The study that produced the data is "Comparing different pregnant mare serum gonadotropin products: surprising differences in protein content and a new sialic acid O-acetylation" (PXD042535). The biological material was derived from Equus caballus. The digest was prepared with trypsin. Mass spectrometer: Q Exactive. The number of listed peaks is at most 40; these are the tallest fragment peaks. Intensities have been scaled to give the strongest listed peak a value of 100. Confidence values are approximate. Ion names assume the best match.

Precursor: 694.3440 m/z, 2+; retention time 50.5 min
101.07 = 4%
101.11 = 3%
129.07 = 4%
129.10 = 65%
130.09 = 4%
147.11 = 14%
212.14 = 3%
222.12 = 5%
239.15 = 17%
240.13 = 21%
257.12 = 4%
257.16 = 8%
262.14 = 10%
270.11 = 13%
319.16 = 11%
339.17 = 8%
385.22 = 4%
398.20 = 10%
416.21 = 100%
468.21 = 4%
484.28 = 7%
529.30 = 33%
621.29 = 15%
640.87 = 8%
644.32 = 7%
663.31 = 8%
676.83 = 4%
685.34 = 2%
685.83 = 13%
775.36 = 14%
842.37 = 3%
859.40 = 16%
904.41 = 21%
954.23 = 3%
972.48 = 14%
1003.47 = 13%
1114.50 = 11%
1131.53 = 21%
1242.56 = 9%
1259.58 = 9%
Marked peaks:
- 416.21: y4
- 129.10: y1-H2O
- 529.30: y5
- 240.13: b2-NH3
- 904.41: y8
- 1131.53: y10
- 239.15: b2-H2O
- 859.40: b7
- 621.29: b11++
- 147.11: y1
- 775.36: y7
- 972.48: b8
- 685.83: prec-NH3++
- 270.11: internal PGD
- 1003.47: y9
- 319.16: y3
- 1114.50: y10-NH3
- 262.14: y2
- 398.20: y4-H2O
- 1259.58: y11
- 1242.56: y11-NH3
- 257.16: b2
- 484.28: b4
- 644.32: y6
- 130.09: y1-NH3
- 385.22: b3
- 257.12: internal QQ
- 101.07: imm Q
- 842.37: b7-NH3
- 101.11: a1
- 685.34: prec-H2O++
Best hit: KQQVEMDLPGDK
Confidence in the match: 90%
Modifications: none
Theoretical neutral mass: 1386.6813 Da
Mass error: -5.7 ppm
Backbone bonds with an ion: 11 of 11
Precursor neutral mass: 1386.673 Da